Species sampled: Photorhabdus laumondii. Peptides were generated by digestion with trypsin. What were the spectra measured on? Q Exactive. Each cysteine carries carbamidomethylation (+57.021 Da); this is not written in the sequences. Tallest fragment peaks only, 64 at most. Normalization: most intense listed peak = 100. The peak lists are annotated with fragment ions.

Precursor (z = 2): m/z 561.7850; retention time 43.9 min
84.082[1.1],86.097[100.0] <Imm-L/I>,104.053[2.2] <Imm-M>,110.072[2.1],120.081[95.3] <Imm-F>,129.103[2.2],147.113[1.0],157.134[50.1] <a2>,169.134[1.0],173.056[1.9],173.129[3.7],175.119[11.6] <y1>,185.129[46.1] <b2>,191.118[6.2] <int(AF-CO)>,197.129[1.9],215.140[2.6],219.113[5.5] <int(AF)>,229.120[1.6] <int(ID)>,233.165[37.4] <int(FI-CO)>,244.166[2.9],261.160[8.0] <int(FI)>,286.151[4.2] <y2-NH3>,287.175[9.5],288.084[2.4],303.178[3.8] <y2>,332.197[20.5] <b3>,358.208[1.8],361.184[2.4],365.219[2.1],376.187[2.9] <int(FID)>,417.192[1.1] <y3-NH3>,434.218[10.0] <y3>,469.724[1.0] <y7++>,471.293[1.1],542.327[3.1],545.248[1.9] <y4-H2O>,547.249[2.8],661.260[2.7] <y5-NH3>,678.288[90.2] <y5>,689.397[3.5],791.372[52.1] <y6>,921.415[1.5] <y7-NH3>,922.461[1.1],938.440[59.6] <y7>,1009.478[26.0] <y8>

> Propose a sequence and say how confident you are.
#1 LAFIDEMQR [very high]